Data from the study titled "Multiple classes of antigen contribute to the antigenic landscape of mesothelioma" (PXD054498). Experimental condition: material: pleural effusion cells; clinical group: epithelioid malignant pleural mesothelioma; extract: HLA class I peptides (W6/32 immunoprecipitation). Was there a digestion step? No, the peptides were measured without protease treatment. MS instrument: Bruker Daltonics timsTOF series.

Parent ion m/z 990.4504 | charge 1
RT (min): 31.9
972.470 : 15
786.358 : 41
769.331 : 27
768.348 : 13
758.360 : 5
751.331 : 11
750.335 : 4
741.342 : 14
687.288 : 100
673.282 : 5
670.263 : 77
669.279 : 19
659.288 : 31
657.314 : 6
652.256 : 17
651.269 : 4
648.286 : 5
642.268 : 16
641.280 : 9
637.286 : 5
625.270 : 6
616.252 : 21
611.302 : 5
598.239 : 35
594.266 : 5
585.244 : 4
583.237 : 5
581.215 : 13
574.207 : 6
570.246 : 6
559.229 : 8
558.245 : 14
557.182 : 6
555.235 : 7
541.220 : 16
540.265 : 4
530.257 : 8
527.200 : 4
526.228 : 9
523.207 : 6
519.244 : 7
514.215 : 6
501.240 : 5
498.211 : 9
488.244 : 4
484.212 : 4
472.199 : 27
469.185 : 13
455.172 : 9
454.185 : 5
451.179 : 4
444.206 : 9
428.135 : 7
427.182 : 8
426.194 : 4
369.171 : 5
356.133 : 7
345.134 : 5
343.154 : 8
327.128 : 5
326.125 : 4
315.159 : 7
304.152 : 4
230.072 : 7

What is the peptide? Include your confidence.
DNIESGAVW (99%)

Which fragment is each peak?
ion	m/z
b2	230.072
y2	304.152
a3	315.159
b3	343.154
int(ESGA)	345.134
a4	444.206
b4-H2O	454.185
b4-NH3	455.172
b4	472.199
y5-H2O	501.240
y5	519.244
b5-H2O	541.220
b5	559.229
b6-H2O	598.239
b6	616.252
y6	648.286
a7	659.288
b7-H2O	669.279
b7-NH3	670.263
b7	687.288
a8	758.360
b8-H2O	768.348
b8-NH3	769.331
b8	786.358

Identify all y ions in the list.
y2, y5 and y6.

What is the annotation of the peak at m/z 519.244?
The signal at m/z 519.244 is annotated y5: the last 5 residues (SGAVW), charge 1+.

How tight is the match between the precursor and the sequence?
The error is -2.3 ppm, given a calculated m/z of 990.4527.